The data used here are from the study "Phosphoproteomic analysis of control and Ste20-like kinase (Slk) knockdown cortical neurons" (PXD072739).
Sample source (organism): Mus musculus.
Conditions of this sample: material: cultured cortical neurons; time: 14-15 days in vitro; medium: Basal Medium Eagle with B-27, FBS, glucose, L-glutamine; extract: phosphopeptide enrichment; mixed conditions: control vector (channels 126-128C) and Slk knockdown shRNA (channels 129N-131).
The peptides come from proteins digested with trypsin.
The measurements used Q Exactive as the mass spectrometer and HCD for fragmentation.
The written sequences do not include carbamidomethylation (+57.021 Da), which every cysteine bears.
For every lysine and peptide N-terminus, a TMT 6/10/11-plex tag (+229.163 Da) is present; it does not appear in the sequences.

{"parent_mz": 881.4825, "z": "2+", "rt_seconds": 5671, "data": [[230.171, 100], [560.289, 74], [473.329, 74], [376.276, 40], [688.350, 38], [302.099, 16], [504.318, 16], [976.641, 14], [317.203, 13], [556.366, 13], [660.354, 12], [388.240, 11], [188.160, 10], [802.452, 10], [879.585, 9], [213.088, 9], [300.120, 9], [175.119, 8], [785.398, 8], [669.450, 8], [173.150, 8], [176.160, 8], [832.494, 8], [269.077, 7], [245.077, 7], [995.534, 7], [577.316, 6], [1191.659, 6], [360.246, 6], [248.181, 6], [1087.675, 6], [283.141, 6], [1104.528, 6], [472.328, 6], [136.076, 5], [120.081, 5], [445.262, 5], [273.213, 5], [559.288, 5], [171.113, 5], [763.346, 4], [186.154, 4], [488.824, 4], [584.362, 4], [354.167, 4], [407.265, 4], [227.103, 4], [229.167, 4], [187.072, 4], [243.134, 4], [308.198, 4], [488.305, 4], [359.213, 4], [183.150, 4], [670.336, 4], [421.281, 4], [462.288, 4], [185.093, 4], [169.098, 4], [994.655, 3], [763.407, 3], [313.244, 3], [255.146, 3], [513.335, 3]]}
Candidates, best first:
#1 SAGDQPPLLT[Phospho]PK 0.99
Mods: phosphorylation on T10 | Calculated mass: 1760.9479 Da | Share of listed intensity explained: 65% | Organism: Mus musculus
Peak annotations: 376.276 -> y1 +K, 473.329 -> y2 +P, 317.203 -> b1 +S, 388.240 -> b2 +A, 445.262 -> b3 +G, 560.289 -> b4 +D, 688.350 -> b5 +Q, 785.398 -> b6 +P, 995.534 -> b8 +PL, 556.366 -> y3-H3PO4, 669.450 -> y4-H3PO4, 879.585 -> y6-H3PO4, 976.641 -> y7-H3PO4, 488.824 -> y7-H3PO4^2, 670.336 -> b5-H2O, 1191.659 -> b10-H3PO4, 360.246 -> a2, 660.354 -> a5, 832.494 -> p-H3PO4^2, 308.198 -> int. PPL, 421.281 -> int. PPLL, 230.171 -> intact tag